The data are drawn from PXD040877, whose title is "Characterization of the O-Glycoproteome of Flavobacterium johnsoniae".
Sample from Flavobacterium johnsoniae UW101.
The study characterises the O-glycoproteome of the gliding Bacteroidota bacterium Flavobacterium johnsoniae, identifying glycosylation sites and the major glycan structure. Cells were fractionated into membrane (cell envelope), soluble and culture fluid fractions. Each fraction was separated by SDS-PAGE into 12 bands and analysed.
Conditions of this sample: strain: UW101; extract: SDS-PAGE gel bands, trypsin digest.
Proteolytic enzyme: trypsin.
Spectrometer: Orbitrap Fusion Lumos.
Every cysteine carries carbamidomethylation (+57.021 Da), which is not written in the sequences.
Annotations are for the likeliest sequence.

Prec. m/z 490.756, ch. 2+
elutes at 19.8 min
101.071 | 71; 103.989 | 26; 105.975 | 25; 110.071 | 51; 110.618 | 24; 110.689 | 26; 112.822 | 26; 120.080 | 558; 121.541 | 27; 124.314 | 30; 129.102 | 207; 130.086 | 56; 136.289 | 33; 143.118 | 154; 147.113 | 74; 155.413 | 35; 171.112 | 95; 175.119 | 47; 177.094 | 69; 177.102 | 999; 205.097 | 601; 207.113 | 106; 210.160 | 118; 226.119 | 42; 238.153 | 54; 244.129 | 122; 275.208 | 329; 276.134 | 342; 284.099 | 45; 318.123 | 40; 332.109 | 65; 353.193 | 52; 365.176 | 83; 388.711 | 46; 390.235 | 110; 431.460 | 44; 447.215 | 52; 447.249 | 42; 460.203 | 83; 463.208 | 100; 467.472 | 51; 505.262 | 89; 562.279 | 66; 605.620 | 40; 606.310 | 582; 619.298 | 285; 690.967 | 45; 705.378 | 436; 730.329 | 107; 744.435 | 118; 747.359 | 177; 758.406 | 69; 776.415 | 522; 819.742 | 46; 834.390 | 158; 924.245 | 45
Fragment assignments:
177.102,a2
205.097,b2
606.310,y5
120.080,Imm-F
776.415,y7
705.378,y6
276.134,b3
275.208,y2
129.102,y1-H2O
143.118,int. AV-CO
244.129,y4-H2O^2
390.235,y3
171.112,int. AV
505.262,y4
460.203,int. TDDK
147.113,y1
758.406,y7-H2O
332.109,int. TDD
130.086,y1-NH3
353.193,y6^2
388.711,y7^2
Proposed peptide: GFAVTDDKK (prob. 99%)
Elemental formula: C43H69N11O15
Theoretical neutral mass: 979.4975 Da
Explained intensity: 70%
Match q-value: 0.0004
Species: Flavobacterium johnsoniae
Neutral mass: 979.497 Da
Peptide ends: one end was not made by the enzyme